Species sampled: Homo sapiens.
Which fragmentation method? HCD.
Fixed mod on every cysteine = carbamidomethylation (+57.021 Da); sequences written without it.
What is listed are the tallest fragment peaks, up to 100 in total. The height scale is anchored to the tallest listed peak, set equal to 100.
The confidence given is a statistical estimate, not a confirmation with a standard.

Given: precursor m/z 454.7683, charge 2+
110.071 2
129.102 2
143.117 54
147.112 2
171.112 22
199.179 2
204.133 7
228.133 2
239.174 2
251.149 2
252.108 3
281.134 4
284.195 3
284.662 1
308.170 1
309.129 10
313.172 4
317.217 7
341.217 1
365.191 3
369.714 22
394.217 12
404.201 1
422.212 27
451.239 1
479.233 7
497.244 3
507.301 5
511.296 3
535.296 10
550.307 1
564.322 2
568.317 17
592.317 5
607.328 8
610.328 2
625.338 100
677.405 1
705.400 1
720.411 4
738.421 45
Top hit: GIIGGGHLGK - 99%
Modifications: none; Molecular formula: C40H69N13O11; Precursor error: -2.1 ppm; Backbone bonds with an ion: 7 of 9; Protein: NADP-dependent oxidoreductase domain-containing protein 1 (NOXRED1, Q6NXP6); Residues: 80-89; Observed mass: 907.522 Da; Order not fixed by the main ion series: G1-I2, G6-H7
Peaks accounted for: y7 at 625.338; a2 at 143.117; y8 at 738.421; b2 at 171.112; y8²⁺ at 369.714; y6 at 568.317; internal-GGGH at 309.129; y3 at 317.217; y2 at 204.133; b7 at 592.317; y7²⁺ at 313.172; y5 at 511.296; internal-GGH at 252.108; internal-GGHL at 365.191; b3 at 284.195; y1-H2O at 129.102; internal-HL at 251.149; imm H at 110.071; a7 at 564.322; y1 at 147.112; internal-IGG at 228.133; y6²⁺ at 284.662; b8 at 705.400; a8 at 677.405; b4 at 341.217; internal-GHL at 308.170